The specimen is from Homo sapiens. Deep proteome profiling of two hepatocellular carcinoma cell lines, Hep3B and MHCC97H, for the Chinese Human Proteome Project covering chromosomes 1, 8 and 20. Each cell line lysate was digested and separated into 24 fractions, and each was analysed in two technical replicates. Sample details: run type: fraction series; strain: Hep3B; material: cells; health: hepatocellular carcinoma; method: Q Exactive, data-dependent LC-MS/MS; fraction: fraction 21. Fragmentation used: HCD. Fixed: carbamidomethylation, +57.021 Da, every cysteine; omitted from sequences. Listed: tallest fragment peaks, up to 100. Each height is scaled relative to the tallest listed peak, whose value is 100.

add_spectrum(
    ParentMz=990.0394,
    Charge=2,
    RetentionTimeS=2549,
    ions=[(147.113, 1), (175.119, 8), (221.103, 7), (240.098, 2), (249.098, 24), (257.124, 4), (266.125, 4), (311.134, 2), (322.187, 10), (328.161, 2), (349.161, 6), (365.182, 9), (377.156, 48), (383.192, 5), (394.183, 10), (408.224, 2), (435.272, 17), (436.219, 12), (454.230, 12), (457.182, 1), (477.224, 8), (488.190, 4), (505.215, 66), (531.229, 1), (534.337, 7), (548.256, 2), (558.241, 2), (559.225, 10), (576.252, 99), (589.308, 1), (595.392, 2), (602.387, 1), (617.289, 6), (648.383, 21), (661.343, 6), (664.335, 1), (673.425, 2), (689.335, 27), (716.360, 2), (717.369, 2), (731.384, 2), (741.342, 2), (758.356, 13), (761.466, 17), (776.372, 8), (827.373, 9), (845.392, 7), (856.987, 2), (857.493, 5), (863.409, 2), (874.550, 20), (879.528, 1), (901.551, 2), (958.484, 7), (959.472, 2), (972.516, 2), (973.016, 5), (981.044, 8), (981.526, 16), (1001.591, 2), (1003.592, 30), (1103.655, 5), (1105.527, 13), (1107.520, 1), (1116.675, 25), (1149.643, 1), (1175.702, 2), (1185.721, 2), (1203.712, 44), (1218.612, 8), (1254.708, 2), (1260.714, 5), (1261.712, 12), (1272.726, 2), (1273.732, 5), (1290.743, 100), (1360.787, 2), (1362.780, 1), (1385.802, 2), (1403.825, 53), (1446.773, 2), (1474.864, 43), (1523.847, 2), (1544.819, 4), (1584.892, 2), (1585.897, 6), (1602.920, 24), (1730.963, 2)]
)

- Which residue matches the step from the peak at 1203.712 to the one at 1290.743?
  The two peaks differ by 87.031; this matches serine (S), residue mass 87.032.

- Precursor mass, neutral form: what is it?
  (m/z − 1.00728) × 2 = 1978.064 Da.

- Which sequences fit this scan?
  [Gln->pyro-Glu]-QHQQALSSLELLNVLFR (99%)

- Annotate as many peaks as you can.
  175.119 → y1
221.103 → a2
249.098 → b2
257.124 → int QQ
266.125 → int HQ
322.187 → y2
328.161 → int QQA
349.161 → a3
377.156 → b3
394.183 → int HQQ
435.272 → y3
477.224 → a4
488.190 → b4-NH3
505.215 → b4
534.337 → y4
548.256 → a5
558.241 → b5-H2O
559.225 → b5-NH3
576.252 → b5
648.383 → y5
661.343 → a6
689.335 → b6
758.356 → b7-H2O
761.466 → y6
776.372 → b7
845.392 → b8-H2O
856.987 → y15-H2O++
857.493 → y15-H2O++ 13C
874.550 → y7
981.526 → parent-NH3++
1003.592 → y8
1105.527 → b10
1116.675 → y9
1203.712 → y10
1218.612 → b11
1272.726 → y11-H2O
1290.743 → y11
1385.802 → y12-H2O
1403.825 → y12
1474.864 → y13
1544.819 → b14
1585.897 → y14-NH3
1602.920 → y14

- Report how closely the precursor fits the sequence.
  Error +0.3 ppm vs. calculated m/z 990.0391.

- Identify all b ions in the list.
  b2, b3, b4, b5, b6, b7, b10, b11 and b14.